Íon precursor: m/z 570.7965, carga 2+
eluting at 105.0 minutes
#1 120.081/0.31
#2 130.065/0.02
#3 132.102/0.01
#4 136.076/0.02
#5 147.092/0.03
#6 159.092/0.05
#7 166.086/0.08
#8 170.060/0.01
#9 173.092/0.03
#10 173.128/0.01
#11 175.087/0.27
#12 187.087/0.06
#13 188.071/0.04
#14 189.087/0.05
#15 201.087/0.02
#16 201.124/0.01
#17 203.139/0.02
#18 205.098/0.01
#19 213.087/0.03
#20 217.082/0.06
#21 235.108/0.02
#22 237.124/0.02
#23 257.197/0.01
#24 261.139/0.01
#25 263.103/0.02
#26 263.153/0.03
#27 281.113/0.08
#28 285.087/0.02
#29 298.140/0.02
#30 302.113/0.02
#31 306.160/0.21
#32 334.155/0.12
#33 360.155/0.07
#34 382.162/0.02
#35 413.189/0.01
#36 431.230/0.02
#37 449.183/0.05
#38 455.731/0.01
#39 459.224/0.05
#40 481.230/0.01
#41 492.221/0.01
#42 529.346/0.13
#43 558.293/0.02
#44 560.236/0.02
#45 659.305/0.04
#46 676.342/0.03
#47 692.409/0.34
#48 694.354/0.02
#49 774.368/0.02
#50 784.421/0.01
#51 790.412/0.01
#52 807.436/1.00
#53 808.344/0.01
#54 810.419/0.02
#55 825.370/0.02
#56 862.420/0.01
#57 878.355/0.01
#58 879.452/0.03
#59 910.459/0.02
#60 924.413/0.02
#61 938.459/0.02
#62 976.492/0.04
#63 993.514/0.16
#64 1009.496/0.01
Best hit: FWDYGRIAL
Probability: 99%
Molecular formula: C56H77N13O13
Calculated mass: 1139.5764 Da
Precursor error: +1.8 ppm
Explained intensity: 65%
Bond coverage: 7 of 8
Protein's organism: Homo sapiens
Peak assignments: 120.081 (F immonium) | 132.102 (y1) | 136.076 (Y immonium) | 159.092 (W immonium) | 203.139 (y2) | 302.113 (WD internal) | 306.160 (a2) | 334.155 (b2) | 413.189 (b6^2+) | 449.183 (b3) | 492.221 (DYGR internal) | 529.346 (y5) | 692.409 (y6) | 790.412 (y7-NH3) | 807.436 (y7) | 808.344 (b6-NH3) | 825.370 (b6) | 910.459 (a7) | 938.459 (b7) | 976.492 (y8-NH3) | 993.514 (y8) | 1009.496 (b8)
Probably mixed in: AEPDFVVTDF, charge 2, m/z 570.27; its peaks: 166.086 (y1) | 201.087 (b2) | 281.113 (y2) | 298.140 (b3) | 382.162 (y3) | 481.230 (y4) | 560.236 (b5) | 659.305 (b6)

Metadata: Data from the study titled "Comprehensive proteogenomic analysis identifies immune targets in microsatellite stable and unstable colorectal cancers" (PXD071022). The sample originates from Homo sapiens. HLA class I immunopeptidomics of primary colorectal tumours was combined with matched RNA-seq. The aim was to find tumour-associated and aberrantly expressed tumour-specific antigens, and to test whether microsatellite-stable tumours are antigen poor compared with microsatellite-unstable ones. Each tumour gave one immunoprecipitation, injected twice. No digest: the peptides were measured without adding a protease. Spectra were acquired on Orbitrap Ascend.